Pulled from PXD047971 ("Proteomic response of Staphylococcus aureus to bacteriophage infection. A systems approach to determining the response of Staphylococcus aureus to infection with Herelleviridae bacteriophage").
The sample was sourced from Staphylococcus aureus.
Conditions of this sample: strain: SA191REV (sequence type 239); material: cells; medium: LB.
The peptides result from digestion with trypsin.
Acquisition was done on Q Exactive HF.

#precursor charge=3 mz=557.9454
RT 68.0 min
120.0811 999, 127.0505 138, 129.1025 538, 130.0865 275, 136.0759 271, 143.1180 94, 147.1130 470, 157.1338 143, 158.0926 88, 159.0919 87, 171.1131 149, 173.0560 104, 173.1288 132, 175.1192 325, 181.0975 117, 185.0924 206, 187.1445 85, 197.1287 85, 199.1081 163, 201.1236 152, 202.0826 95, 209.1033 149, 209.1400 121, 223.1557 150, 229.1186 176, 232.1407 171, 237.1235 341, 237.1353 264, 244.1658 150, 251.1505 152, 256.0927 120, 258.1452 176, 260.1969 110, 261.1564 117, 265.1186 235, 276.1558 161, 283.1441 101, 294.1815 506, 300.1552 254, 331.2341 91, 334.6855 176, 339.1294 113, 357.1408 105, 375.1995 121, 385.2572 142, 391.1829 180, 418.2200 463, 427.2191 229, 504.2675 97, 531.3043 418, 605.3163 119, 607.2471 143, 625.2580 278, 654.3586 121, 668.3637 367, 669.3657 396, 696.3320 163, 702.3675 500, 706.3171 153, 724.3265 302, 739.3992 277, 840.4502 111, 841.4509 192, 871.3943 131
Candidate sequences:
1. VHTGDDVFVPTIDEK: firm, 99%
Molecular formula: C74H114N18O26; Error: -0.5 ppm; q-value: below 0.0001; Observed mass: 1670.814 Da; Order not fixed by the main ion series: V1-H2, T3-D6
Identified fragments:
120.0811 999 = imm. F, 127.0505 138 = ?, 129.1025 538 = y1-H2O, 130.0865 275 = y1-NH3, 136.0759 271 = ?, 143.1180 94 = ?, 147.1130 470 = y1, 157.1338 143 = ?, 158.0926 88 = ?, 159.0919 87 = ?, 171.1131 149 = ?, 173.0560 104 = ?, 173.1288 132 = ?, 175.1192 325 = ?, 181.0975 117 = ?, 185.0924 206 = ?, 187.1445 85 = ?, 197.1287 85 = ?, 199.1081 163 = ?, 201.1236 152 = ?, 202.0826 95 = ?, 209.1033 149 = ?, 209.1400 121 = a2, 223.1557 150 = ?, 229.1186 176 = ?, 232.1407 171 = ?, 237.1235 341 = ?, 237.1353 264 = b2, 244.1658 150 = ?, 251.1505 152 = ?, 256.0927 120 = ?, 258.1452 176 = y2-H2O, 260.1969 110 = ?, 261.1564 117 = ?, 265.1186 235 = ?, 276.1558 161 = y2, 283.1441 101 = ?, 294.1815 506 = ?, 300.1552 254 = ?, 331.2341 91 = ?, 334.6855 176 = ?, 339.1294 113 = ?, 357.1408 105 = ?, 375.1995 121 = ?, 385.2572 142 = ?, 391.1829 180 = y3, 418.2200 463 = ?, 427.2191 229 = int. PTID, 504.2675 97 = y4, 531.3043 418 = ?, 605.3163 119 = y5, 607.2471 143 = b6-H2O, 625.2580 278 = b6, 654.3586 121 = ?, 668.3637 367 = ?, 669.3657 396 = ?, 696.3320 163 = a7, 702.3675 500 = y6, 706.3171 153 = b7-H2O, 724.3265 302 = b7, 739.3992 277 = ?, 840.4502 111 = ?, 841.4509 192 = ?, 871.3943 131 = b8